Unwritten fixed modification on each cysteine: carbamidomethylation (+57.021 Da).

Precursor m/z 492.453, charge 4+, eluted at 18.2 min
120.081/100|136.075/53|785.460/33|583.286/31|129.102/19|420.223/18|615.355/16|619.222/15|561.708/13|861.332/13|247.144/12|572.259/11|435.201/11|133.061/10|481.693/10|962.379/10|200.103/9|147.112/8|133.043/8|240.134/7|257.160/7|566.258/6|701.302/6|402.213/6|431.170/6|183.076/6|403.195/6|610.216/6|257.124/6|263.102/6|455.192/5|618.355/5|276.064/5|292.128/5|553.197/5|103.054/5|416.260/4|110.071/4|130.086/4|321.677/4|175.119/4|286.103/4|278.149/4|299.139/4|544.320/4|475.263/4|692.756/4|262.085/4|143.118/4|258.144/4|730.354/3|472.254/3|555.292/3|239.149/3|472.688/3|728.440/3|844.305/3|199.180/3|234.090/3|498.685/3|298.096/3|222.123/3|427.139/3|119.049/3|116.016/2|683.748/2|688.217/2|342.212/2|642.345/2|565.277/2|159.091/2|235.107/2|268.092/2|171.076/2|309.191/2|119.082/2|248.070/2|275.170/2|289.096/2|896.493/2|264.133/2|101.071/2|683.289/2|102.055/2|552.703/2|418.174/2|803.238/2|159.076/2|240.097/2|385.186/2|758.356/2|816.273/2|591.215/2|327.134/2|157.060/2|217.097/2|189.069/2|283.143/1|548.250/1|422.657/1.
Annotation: [(147.112, "y_1 +K"), (275.170, "y_2 +Q"), (435.201, "y_3 +C"), (572.259, "y_4 +H"), (701.302, "y_5 +E"), (861.332, "y_6 +C"), (431.170, "y_6++"), (962.379, "y_7 +T"), (481.693, "y_7++"), (561.708, "y_8++ +C"), (619.222, "y_9++ +D"), (692.756, "y_10++ +F"), (257.160, "b_2 +KQ"), (420.223, "b_3 +Y"), (583.286, "b_4 +Y"), (730.354, "b_5 +F"), (129.102, "y_1-H2O"), (130.086, "y_1-NH3"), (258.144, "y_2-NH3"), (418.174, "y_3-NH3"), (683.289, "y_5-H2O"), (844.305, "y_6-NH3"), (422.657, "y_6-NH3++"), (472.688, "y_7-H2O++"), (552.703, "y_8-H2O++"), (553.197, "y_8-NH3++"), (610.216, "y_9-H2O++"), (683.748, "y_10-H2O++"), (239.149, "b_2-H2O"), (240.134, "b_2-NH3"), (120.081, "b_2-H2O++"), (402.213, "b_3-H2O"), (403.195, "b_3-NH3"), (565.277, "b_4-H2O"), (566.258, "b_4-NH3"), (283.143, "b_4-H2O++"), (555.292, "a_4"), (234.090, "int CT-CO"), (235.107, "int FD-CO"), (248.070, "int DC-CO"), (262.085, "int CT"), (263.102, "int FD"), (264.133, "int QY-CO"), (276.064, "int DC"), (289.096, "int CQ"), (292.128, "int QY"), (298.096, "int HC"), (299.139, "int YY-CO"), (327.134, "int YY"), (427.139, "int CEH"), (455.192, "int QYY"), (101.071, "Imm-Q"), (102.055, "Imm-E"), (110.071, "Imm-H"), (133.043, "Imm-C(cam)"), (136.075, "Imm-Y")]
Sequence: KQYYFDCTCEHCQK
Certainty: firm, 99%
Mods: only the fixed ones
Elemental formula: C83H119N23O27S3
Calculated mass: 1965.7808 Da
Intensity explained: 71%
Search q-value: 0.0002
Protein: Histone-lysine N-methyltransferase SMYD1 (SMYD1, Q8NB12)
Location: 268-281
Protein's organism: Homo sapiens
Residues whose order the peaks leave open: K1-Q2
Looks chimeric with: AQGIAQGAIR/2 at m/z 492.78, with y_1 175.119, b_2 200.103, b_3 257.124, y_4 416.260, y_5 544.320, y_6 615.355, y_7 728.440, y_8 785.460

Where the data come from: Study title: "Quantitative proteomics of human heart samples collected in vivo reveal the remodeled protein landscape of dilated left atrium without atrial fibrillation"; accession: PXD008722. Derived from Homo sapiens. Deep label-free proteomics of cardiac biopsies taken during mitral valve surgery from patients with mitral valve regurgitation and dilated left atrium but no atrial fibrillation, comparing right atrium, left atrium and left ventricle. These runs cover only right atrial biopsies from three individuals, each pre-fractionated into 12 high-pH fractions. Experimental condition: material: right atrium biopsy; clinical group: mitral valve regurgitation; fraction: 2. The enzyme used for digestion was trypsin. Acquisition: HCD on Q Exactive.